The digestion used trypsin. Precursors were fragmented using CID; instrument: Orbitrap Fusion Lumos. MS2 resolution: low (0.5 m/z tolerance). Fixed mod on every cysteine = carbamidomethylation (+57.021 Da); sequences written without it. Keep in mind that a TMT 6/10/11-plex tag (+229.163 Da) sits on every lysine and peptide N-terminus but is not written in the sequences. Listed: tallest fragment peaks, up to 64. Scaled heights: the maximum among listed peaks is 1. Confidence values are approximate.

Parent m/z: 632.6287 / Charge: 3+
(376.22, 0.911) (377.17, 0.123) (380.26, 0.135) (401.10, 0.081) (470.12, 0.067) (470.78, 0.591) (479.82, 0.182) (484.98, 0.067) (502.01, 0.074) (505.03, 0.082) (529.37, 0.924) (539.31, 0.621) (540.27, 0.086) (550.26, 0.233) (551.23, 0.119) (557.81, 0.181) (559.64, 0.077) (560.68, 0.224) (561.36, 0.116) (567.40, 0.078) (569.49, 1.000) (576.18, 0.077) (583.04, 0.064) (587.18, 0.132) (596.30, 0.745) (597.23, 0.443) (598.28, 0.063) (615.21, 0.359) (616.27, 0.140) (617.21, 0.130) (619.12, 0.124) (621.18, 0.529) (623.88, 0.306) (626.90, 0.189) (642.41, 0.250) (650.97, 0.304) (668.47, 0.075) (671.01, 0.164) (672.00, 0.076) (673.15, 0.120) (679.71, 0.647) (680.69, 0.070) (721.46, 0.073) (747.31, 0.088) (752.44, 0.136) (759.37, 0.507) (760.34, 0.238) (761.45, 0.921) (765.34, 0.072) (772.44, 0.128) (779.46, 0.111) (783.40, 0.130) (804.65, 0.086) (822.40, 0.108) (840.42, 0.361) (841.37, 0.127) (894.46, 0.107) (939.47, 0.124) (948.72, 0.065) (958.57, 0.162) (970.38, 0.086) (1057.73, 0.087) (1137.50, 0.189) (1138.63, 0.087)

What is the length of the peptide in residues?
It has 13 residues.

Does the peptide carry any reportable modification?
No, there is none to report.

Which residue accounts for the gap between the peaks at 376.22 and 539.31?
The distance between the peaks is 163.09, which fits the residue mass of tyrosine (Y), 163.06.

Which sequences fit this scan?
ISWYDNEYGYSNR
Match probability: 99%
Also possible: none found

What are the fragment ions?
376.22 (y3), 539.31 (y4), 596.30 (y5), 759.37 (y6), 380.26 (y6^2), 502.01 (y8^2), 779.46 (b4), 894.46 (b5), 505.03 (b6^2), 1137.50 (b7), 569.49 (b7^2), 650.97 (b8^2), 679.71 (b9^2), 804.65 (b11^2), 550.26 (y9-H2O^2), 626.90 (prec-H2O^3), 377.17 (y3 isotope), 540.27 (y4 isotope), 760.34 (y6 isotope), 1138.63 (b7 isotope)

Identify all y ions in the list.
y3, y4, y5, y6 and y8.